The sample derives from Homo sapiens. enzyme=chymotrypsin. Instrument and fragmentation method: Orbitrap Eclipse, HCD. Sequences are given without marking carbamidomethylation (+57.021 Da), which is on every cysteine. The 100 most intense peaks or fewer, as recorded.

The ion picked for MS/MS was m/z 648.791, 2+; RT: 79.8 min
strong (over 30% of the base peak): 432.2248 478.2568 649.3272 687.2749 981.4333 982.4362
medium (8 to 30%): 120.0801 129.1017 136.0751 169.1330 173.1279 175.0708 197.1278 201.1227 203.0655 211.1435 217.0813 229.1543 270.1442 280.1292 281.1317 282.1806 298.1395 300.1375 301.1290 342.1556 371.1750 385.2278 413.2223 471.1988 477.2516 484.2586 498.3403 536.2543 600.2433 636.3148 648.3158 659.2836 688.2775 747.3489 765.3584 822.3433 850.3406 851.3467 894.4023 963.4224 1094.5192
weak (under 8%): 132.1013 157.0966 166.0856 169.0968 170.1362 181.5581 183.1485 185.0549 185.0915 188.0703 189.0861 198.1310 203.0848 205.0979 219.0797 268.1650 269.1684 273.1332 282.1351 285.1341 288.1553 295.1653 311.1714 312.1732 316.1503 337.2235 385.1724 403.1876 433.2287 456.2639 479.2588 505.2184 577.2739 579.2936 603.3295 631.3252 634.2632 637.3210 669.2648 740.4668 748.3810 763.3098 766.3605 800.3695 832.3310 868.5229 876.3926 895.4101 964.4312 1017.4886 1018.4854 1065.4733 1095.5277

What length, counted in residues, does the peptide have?
11 residues long.

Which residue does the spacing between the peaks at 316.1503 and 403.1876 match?
The gap is 87.0373, which matches serine (S), residue mass 87.0320.

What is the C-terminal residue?
The residue is leucine or isoleucine (L/I).

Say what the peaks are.
  120.08 imm. F
  132.10 y1
  136.08 imm. Y
  175.07 a2
  185.05 b2-H2O
  203.07 b2
  288.16 a3
  295.17 y2
  298.14 b3-H2O
  316.15 b3
  342.16 internal-GFH
  385.17 b4-H2O
  403.19 b4
  432.22 y3
  433.23 y3 isotope
  471.20 internal-EGFH
  505.22 internal-GFHY
  579.29 y4
  636.31 y5
  637.32 y5 isotope
  747.35 y6-H2O
  765.36 y6
  766.36 y6 isotope
  876.39 y7-H2O
  894.40 y7
  895.41 y7 isotope
  963.42 y8-H2O
  964.43 y8-H2O isotope
  981.43 y8
  982.44 y8 isotope
  1094.52 y9
  1095.53 y9 isotope

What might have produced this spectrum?
- DSISEEGFHYL 0.99

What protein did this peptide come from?
Calcium/calmodulin-dependent protein kinase type II subunit beta (CAMK2B, Q13554), residues 78 to 88 (not unique: other genes encoding it, 2).

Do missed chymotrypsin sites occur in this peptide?
The sequence shows 2: after F8 and Y10.